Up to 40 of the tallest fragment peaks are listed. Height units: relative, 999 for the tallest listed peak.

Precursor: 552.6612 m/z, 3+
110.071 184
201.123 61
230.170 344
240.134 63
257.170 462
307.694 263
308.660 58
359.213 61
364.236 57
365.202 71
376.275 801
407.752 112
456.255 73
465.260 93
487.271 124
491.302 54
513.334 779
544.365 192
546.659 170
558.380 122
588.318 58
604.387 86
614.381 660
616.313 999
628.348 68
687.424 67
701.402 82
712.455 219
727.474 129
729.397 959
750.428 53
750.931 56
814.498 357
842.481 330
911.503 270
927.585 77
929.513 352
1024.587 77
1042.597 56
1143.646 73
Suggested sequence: [TMT6plex]-EQEIISLTHK[TMT6plex]
Estimated probability: 99%
Molecular formula: C68[13C]8H128N16[15N]2O22; Monoisotopic mass: 1654.9660 Da; Bonds covered: 9 of 9; Protein match: Putative tropomyosin protein (CTHT_0027890, G0S7E8); Residues: 40-49; Residues the ladder does not order: none
Ions assigned: 616.31 b3, 729.40 b4, 376.28 y1, 513.33 y2, 614.38 y3, 257.17 y2++, 814.50 y5, 929.51 b6, 230.17 whole tag, 842.48 b5, 911.50 b6-H2O, 307.69 y3++, 110.07 imm. H, 546.66 parent-H2O+++, 487.27 b2, 407.75 y5++, 701.40 a4, 1024.59 b7-H2O, 927.59 y6, 1143.65 b8, 359.21 b1, 201.12 internal-IS, 588.32 a3, 364.24 y4++, 1042.60 b7

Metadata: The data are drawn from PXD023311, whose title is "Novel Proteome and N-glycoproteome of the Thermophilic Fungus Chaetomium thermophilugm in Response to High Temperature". Organism of origin: Thermochaetoides thermophila. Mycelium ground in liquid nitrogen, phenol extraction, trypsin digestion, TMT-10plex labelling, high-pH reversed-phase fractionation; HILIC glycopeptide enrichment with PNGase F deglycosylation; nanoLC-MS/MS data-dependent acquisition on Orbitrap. The protease used was trypsin. Run on Q Exactive Plus, fragmented with HCD.